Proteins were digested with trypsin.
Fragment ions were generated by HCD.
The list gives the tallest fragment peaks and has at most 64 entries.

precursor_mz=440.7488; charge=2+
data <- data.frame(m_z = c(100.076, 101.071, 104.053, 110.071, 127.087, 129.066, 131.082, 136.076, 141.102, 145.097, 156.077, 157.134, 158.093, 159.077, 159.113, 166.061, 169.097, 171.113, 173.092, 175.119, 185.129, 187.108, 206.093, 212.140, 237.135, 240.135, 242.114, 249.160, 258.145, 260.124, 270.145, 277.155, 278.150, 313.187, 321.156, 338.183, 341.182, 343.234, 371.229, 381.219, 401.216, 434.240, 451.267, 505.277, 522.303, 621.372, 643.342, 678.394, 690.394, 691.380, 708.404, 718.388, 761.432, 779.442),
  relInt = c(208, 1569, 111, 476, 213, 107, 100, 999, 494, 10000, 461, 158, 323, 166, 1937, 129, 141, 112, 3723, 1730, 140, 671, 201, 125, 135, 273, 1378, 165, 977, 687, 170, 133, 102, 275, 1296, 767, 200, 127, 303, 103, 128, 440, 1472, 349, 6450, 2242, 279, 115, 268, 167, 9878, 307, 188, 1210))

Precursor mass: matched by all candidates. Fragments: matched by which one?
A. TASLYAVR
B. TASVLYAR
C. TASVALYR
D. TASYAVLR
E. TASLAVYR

The answer is TASVALYR, option C. Matched b and y ions by option: 6 for A, 7 for B, 9 for C, 6 for D and 7 for E.

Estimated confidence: firm
Assigned peaks: 175.119: y1, 338.183: y2, 451.267: y3, 522.303: y4, 621.372: y5, 708.404: y6, 779.442: y7, 173.092: b2, 260.124: b3, 158.093: y1-NH3, 321.156: y2-NH3, 434.240: y3-NH3, 505.277: y4-NH3, 690.394: y6-H2O, 691.380: y6-NH3, 761.432: y7-H2O, 381.219: y7-H2O 2+, 242.114: b3-H2O, 341.182: b4-H2O, 145.097: a2, 131.082: internal AS-CO, 157.134: internal AL-CO, 159.077: internal AS, 159.113: internal SV-CO, 169.097: internal SV-H2O, 171.113: internal VA, 185.129: internal AL, 187.108: internal SV, 240.135: internal ASV-H2O, 249.160: internal LY-CO, 258.145: internal ASV, 277.155: internal LY, 371.229: internal SVAL, 136.076: Y immonium